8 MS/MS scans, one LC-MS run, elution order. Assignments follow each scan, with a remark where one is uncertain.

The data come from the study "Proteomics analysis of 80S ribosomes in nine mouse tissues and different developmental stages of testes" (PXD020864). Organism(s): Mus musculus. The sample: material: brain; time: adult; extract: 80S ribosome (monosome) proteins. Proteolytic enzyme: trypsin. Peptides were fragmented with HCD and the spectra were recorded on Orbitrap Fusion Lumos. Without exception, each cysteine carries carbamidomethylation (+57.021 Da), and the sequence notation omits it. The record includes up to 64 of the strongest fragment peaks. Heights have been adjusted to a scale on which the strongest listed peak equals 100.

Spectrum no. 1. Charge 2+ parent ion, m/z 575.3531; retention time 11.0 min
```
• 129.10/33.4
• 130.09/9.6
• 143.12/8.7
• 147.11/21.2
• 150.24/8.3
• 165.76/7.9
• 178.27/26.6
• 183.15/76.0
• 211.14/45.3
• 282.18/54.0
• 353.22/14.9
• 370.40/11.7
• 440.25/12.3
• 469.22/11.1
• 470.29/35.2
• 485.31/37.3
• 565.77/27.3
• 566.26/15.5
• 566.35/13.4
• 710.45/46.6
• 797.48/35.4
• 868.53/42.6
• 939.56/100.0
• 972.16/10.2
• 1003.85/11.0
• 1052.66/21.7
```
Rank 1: PLAASPKPGALK (very high, 99%)
Modifications: none | Bonds covered: 7 of 11 | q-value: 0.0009
Interpreted peaks:
939.56 → y10
183.15 → a2
282.18 → b3
710.45 → y7
211.14 → b2
868.53 → y9
485.31 → y5
797.48 → y8
470.29 → y10^2
129.10 → y1-H2O
1052.66 → y11
147.11 → y1
353.22 → b4
566.35 → prec-H2O^2
440.25 → b5
130.09 → y1-NH3

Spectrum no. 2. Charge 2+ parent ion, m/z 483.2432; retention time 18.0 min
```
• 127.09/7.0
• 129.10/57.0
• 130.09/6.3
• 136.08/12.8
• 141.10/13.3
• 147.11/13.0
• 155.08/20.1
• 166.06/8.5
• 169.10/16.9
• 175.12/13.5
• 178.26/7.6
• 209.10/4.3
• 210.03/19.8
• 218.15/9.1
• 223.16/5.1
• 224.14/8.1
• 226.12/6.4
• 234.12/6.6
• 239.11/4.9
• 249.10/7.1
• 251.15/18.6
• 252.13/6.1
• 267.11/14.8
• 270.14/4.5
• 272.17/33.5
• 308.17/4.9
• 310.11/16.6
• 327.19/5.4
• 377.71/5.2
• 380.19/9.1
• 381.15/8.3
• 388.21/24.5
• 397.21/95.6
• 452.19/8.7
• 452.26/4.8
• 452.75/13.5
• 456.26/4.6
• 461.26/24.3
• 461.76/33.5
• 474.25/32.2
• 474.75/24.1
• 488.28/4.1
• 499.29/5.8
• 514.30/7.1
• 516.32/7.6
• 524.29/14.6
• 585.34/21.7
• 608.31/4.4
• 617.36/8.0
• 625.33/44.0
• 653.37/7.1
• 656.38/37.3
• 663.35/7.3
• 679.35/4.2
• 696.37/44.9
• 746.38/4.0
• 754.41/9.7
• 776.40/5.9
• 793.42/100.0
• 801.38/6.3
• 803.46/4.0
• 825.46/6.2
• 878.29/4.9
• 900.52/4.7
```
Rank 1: [+43.0058]-EHAALEPR (high, 85%)
Modifications: carbamylation on the N-terminus | Bonds covered: 6 of 7 | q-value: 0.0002
Interpreted peaks:
397.21 → y7^2
656.38 → y6
272.17 → y2
585.34 → y5
310.11 → b2
175.12 → y1
452.19 → b4
381.15 → b3
514.30 → y4
776.40 → y7-NH3

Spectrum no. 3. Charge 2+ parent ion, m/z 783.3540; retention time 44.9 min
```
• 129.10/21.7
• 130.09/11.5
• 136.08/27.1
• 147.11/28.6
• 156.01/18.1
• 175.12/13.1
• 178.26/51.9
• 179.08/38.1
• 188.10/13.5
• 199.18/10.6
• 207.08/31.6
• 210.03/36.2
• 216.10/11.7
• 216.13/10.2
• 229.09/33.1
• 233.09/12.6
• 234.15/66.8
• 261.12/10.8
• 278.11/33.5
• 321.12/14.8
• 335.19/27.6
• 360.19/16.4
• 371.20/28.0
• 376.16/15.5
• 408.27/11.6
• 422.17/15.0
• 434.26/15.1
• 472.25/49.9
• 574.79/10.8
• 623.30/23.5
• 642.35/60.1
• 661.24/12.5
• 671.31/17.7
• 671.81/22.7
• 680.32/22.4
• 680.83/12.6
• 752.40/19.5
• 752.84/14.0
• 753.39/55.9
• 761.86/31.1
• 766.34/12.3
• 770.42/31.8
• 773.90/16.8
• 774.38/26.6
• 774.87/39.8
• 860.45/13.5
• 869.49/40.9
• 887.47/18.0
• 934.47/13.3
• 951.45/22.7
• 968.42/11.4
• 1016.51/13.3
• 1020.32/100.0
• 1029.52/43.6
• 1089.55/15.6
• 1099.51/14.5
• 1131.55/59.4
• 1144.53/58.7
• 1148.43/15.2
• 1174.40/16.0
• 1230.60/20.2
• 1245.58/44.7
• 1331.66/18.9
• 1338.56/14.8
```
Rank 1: [+43.0058]-YNTDCVQGLTHSK (high, 90%)
Modifications: carbamylation on the N-terminus | Bonds covered: 11 of 12 | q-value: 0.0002
Interpreted peaks:
234.15 → y2
642.35 → y6
1144.53 → y10
753.39 → y7-NH3
472.25 → y4
1245.58 → y11
1029.52 → y9
869.49 → y8
179.08 → a1
770.42 → y7
207.08 → b1
147.11 → y1
371.20 → y3
136.08 → imm Y
623.30 → y11^2
671.81 → y12-NH3^2
680.32 → y12^2
129.10 → y1-H2O
752.40 → y7-H2O
671.31 → y12-H2O^2
422.17 → b3
321.12 → b2
188.10 → NT-CO internal
216.10 → NT internal
130.09 → y1-NH3
216.13 → y2-H2O

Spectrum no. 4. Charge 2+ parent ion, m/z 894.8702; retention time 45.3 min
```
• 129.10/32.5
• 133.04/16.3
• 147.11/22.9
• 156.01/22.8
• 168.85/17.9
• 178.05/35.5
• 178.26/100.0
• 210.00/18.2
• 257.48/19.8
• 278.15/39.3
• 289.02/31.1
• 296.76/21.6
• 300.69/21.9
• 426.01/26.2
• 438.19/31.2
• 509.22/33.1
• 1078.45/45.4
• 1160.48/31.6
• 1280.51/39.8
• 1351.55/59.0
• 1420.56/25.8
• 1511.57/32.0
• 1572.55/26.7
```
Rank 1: AEQAERYDDMAACMK (high, 90%)
Modifications: only the fixed ones | Bonds covered: 5 of 14 | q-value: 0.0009 | Cleavage: one end was not made by the enzyme
Interpreted peaks:
1351.55 → b12
1078.45 → b9
1280.51 → b11
278.15 → y2
509.22 → y4
129.10 → y1-H2O
1511.57 → b13
438.19 → y3
147.11 → y1
133.04 → imm C(cam)

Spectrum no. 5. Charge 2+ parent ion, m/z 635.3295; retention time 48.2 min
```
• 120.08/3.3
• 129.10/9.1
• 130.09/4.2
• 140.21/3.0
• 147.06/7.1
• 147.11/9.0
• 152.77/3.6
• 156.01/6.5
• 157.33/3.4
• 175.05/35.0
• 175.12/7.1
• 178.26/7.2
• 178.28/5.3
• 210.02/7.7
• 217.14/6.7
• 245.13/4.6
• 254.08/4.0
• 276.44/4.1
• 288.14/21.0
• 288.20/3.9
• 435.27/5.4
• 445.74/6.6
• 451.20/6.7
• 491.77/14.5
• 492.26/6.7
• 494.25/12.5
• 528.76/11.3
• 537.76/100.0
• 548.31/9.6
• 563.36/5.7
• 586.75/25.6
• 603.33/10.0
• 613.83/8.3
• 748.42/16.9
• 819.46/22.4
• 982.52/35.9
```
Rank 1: [+43.0058]-MIYASSKDAIK (high, 85%)
Modifications: carbamylation on the N-terminus | Bonds covered: 5 of 10 | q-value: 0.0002
Interpreted peaks:
982.52 → y9
175.05 → b1
819.46 → y8
288.14 → b2
748.42 → y7
491.77 → y9^2
548.31 → y10^2
129.10 → y1-H2O
147.11 → y1
147.06 → a1
451.20 → b3
130.09 → y1-NH3

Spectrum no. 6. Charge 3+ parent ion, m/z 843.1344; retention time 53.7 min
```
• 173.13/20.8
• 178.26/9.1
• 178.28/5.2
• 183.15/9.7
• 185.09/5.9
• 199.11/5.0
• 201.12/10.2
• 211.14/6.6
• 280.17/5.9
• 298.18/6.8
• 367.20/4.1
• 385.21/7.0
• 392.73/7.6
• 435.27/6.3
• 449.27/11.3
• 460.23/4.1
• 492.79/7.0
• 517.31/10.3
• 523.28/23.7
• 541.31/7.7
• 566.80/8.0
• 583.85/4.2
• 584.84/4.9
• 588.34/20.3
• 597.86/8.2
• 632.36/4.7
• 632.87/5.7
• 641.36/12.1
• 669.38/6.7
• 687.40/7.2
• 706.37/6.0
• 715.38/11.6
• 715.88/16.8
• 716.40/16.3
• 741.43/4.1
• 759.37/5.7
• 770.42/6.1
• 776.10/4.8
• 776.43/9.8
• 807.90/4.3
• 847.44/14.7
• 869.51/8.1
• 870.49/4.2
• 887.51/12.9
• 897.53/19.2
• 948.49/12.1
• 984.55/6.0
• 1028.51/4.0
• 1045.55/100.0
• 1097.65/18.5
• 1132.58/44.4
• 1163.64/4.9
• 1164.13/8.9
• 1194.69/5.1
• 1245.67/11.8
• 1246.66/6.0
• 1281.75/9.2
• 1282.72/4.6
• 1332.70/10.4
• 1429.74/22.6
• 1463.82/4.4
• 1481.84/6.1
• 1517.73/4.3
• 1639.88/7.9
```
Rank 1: TVTSAKAEPVPKPPPETTVPPGTPK as its M+1 isotope (very low, 30%)
Interpreted peaks:
173.13 → a2
588.34 → b6
641.36 → b7-H2O
201.12 → b2
385.21 → y4-NH3
984.55 → b10
1163.64 → y23^2
776.10 → y23^3
460.23 → b5

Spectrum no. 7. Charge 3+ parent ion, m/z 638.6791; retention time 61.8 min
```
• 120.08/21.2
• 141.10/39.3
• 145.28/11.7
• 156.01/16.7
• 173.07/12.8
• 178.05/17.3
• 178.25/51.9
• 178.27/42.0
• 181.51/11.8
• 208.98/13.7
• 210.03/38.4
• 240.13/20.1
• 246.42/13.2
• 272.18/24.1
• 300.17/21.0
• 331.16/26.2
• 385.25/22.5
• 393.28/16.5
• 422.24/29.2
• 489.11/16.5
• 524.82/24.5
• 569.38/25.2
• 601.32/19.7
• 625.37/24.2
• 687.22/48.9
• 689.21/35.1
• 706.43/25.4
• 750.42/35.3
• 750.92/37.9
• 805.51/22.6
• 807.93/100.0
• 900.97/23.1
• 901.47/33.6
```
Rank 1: IWDSYTTNKVHAIPLR (very high, 99%)
Modifications: none | Bonds covered: 7 of 15 | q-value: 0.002 | Cleavage: one end was not made by the enzyme
Interpreted peaks:
807.93 → y14^2
750.92 → y13^2 M+1
750.42 → y13^2
901.47 → y15^2 M+1
706.43 → y6
569.38 → y5
625.37 → y11^2
272.18 → a2
900.97 → y15^2
385.25 → y3
300.17 → b2

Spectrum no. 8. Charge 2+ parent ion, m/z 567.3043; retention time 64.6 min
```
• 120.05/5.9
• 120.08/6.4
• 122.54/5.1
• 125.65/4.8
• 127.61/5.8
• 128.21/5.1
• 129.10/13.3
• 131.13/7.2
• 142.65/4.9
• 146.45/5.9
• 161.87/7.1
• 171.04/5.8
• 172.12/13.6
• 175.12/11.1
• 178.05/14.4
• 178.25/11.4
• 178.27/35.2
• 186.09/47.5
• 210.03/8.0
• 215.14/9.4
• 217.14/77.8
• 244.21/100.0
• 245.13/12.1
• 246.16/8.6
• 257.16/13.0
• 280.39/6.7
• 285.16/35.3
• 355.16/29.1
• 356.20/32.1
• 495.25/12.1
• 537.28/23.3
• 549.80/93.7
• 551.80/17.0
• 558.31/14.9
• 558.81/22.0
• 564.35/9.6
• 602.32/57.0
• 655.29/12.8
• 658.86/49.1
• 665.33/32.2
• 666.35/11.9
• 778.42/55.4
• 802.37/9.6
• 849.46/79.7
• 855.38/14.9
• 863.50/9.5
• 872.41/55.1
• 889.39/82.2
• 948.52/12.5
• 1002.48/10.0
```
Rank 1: [+43.0058]-AAVAIQSQFR (high, 85%)
Modifications: carbamylation on the N-terminus | Bonds covered: 6 of 9 | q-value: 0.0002
Interpreted peaks:
849.46 → y7
778.42 → y6
186.09 → b2
285.16 → b3
665.33 → y5
356.20 → b4
537.28 → y4
558.31 → prec-H2O^2
257.16 → a3
948.52 → y8
666.35 → b7-H2O
175.12 → y1
120.08 → imm F